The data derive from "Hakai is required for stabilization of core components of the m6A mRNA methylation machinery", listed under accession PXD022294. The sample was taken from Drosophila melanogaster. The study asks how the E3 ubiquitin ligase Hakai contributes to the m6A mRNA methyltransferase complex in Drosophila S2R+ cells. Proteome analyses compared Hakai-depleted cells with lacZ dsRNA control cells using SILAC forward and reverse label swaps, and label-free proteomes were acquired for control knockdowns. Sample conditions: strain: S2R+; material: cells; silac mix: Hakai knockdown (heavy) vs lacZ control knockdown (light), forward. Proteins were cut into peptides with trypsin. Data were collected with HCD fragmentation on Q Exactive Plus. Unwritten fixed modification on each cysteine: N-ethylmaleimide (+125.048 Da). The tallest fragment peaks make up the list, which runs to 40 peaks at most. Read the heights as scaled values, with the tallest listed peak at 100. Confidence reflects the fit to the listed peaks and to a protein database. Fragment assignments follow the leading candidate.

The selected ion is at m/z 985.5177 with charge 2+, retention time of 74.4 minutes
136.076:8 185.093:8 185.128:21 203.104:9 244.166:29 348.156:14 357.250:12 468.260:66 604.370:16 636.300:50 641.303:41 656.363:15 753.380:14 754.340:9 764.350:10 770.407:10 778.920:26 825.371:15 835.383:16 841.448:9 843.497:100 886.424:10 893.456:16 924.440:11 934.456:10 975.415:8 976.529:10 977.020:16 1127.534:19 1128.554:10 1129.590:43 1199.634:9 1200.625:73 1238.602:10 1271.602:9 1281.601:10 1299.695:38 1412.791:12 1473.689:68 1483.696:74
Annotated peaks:
  468.260 y3
  604.370 y4
  843.497 y7
  1129.590 y10
  1200.625 y11
  1299.695 y12
  1412.791 y13
  778.920 y15^2+
  185.128 b2
  770.407 b8
  841.448 b9
  1127.534 b12
  893.456 b18^2+
  753.380 b8-NH3
Sequence: LANDGSLVAGNDPAAK[+8.0142]PWR[+10.0083] [confident, 99%]
Precursor error: +3.7 ppm
Matched intensity: 48%
Bond coverage: 10 of 18
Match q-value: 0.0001
Source protein: Large subunit GTPase 1 homolog (Ns3, Q9W590)
Species: Drosophila melanogaster
Residues whose order the peaks leave open: L1-A2, N3-D4, G5-S6, G10-D12, P13-A15, P17-W18